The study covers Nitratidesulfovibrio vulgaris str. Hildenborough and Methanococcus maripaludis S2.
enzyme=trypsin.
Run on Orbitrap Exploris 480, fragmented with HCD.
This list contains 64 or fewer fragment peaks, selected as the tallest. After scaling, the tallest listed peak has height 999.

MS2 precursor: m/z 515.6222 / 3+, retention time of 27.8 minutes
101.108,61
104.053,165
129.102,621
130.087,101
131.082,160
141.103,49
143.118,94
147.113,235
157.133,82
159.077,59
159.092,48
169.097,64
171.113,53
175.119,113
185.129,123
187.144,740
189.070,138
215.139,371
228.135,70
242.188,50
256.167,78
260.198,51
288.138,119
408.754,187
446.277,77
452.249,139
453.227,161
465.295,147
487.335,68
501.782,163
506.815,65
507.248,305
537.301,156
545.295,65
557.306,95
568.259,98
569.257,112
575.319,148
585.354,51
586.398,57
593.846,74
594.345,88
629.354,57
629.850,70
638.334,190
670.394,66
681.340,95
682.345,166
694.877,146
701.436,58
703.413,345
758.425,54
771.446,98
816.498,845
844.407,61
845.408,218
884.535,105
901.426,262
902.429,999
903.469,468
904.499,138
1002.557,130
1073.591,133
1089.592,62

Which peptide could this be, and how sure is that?
1. MGVALAVSDDVIKAR: 99%

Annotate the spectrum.
- 101.11: imm. K
- 104.05: imm. M
- 175.12: y1
- 189.07: b2
- 288.14: b3
- 452.25: y8^2
- 487.34: y4
- 501.78: y9^2
- 537.30: y10^2
- 586.40: y5
- 593.85: y11^2
- 594.35: y11^2 M+1
- 629.35: y12^2
- 629.85: y12^2 M+1
- 701.44: y6
- 1002.56: y9
- 1073.59: y10

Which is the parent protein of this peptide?
Formate-dependent phosphoribosylglycinamide formyltransferase (purT, Q6M0Z5, Methanococcus maripaludis), residues 361 to 375.

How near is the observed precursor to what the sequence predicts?
The calculated m/z equals 515.6203; accordingly, the error equals +3.6 ppm.

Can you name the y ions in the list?
y1, y4, y5, y6, y8, y9, y10, y11 and y12.